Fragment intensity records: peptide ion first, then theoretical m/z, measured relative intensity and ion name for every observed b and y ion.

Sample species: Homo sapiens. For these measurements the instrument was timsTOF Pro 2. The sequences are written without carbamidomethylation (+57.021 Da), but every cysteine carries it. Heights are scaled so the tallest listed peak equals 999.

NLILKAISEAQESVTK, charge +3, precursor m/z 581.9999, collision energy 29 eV
489.741 | 607 (y9^2); 546.283 | 601 (y10^2); 563.304 | 486 (y5); 691.362 | 319 (y6); 702.391 | 680 (y13^2)
748.920 | 628 (b14^2); 762.399 | 711 (y7); 891.442 | 356 (y8); 978.474 | 999 (y9)

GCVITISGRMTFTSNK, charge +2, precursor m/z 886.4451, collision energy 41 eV
218.059 | 389 (b2); 317.128 | 999 (b3); 430.212 | 851 (b4); 449.235 | 527 (y4); 531.260 | 842 (b5)
731.376 | 546 (b7); 1041.515 | 731 (y9); 1128.547 | 564 (y10); 1323.655 | 860 (b12); 1342.678 | 324 (y12)
1424.703 | 537 (b13)

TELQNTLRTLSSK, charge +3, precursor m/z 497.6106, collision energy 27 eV
231.098 | 76 (b2); 321.177 | 419 (y3); 344.182 | 345 (b3); 510.296 | 431 (y9^2); 574.325 | 390 (y10^2)
630.867 | 999 (y11^2); 695.388 | 408 (y12^2); 804.494 | 214 (y7); 905.541 | 238 (y8); 1019.584 | 303 (y9)

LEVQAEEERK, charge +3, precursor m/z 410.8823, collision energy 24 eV
342.202 | 640 (b3); 445.222 | 947 (y7^2); 494.757 | 666 (y8^2); 542.767 | 150 (b9^2); 559.278 | 542 (y9^2)
561.299 | 999 (y4); 690.342 | 842 (y5); 761.379 | 529 (y6); 889.437 | 509 (y7)

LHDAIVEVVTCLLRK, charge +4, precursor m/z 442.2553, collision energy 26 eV
251.150 | 999 (b2); 437.214 | 529 (b4); 550.298 | 552 (b5); 649.367 | 455 (b6); 689.413 | 992 (y5)
790.460 | 313 (y6); 889.529 | 589 (y7)

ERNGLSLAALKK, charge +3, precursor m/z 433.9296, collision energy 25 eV
265.687 | 219 (y5^2); 275.208 | 289 (y2); 388.292 | 142 (y3); 457.215 | 238 (b4); 459.329 | 154 (y4)
530.366 | 789 (y5); 570.299 | 343 (b5); 643.450 | 418 (y6); 657.331 | 999 (b6); 730.482 | 172 (y7)
770.416 | 191 (b7); 841.453 | 24 (b8); 912.490 | 79 (b9)

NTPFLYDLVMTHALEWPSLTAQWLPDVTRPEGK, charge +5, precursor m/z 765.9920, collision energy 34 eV
393.727 | 500 (y7^2); 430.230 | 298 (y4); 460.219 | 291 (b4); 499.767 | 999 (y9^2); 556.309 | 374 (y10^2)
586.331 | 571 (y5); 649.349 | 298 (y11^2); 687.378 | 155 (y6); 713.378 | 381 (y12^2); 736.366 | 172 (b6)
748.896 | 313 (y13^2); 799.420 | 424 (y14^2); 851.393 | 129 (b7); 855.962 | 413 (y15^2); 899.478 | 489 (y16^2)
948.005 | 507 (y17^2); 964.477 | 208 (b8); 966.472 | 277 (b16^2); 998.527 | 478 (y9); 1063.546 | 68 (b9)
1105.566 | 298 (y19^2); 1111.611 | 183 (y10); 1297.690 | 234 (y11)

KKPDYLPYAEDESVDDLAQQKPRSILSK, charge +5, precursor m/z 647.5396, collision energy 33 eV
347.229 | 309 (y3); 354.250 | 345 (b3); 373.216 | 520 (b6^2); 421.742 | 625 (b7^2); 469.277 | 272 (b4)
528.830 | 585 (y9^2); 538.792 | 889 (b9^2); 547.345 | 390 (y5); 592.859 | 609 (y10^2); 603.314 | 528 (b10^2)
628.378 | 613 (y11^2); 632.340 | 463 (b5); 660.827 | 593 (b11^2); 684.920 | 357 (y12^2); 703.446 | 130 (y6)
725.348 | 447 (b12^2); 742.433 | 495 (y13^2); 745.424 | 313 (b6); 768.865 | 479 (b13^2); 799.947 | 321 (y14^2)
800.499 | 244 (y7); 818.399 | 617 (b14^2); 849.481 | 999 (y15^2); 875.912 | 195 (b15^2); 892.997 | 609 (y16^2)
928.594 | 284 (y8); 933.426 | 463 (b16^2); 957.518 | 296 (y17^2); 1005.540 | 426 (b8); 1015.032 | 577 (y18^2)
1056.652 | 175 (y9); 1079.553 | 370 (y19^2); 1115.072 | 329 (y20^2); 1196.603 | 374 (y21^2); 1205.620 | 166 (b10)
1320.647 | 199 (b11)

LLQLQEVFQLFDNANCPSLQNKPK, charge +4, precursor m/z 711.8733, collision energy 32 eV
227.175 | 416 (b2); 244.166 | 290 (y2); 355.234 | 400 (b3); 468.318 | 364 (b4); 593.306 | 200 (y10^2)
596.377 | 206 (b5); 614.362 | 255 (y5); 685.846 | 802 (y12^2); 725.419 | 297 (b6); 727.446 | 280 (y6)
743.359 | 999 (y13^2); 814.478 | 348 (y7); 816.894 | 670 (y14^2); 824.488 | 219 (b7); 873.436 | 358 (y15^2)
911.531 | 287 (y8); 937.465 | 425 (y16^2); 971.556 | 216 (b8); 1010.999 | 251 (y17^2); 1060.533 | 354 (y18^2)
1071.562 | 264 (y9); 1099.615 | 229 (b9); 1125.055 | 245 (y19^2); 1185.604 | 116 (y10); 1189.084 | 448 (y20^2)
1212.699 | 93 (b10); 1256.642 | 145 (y11)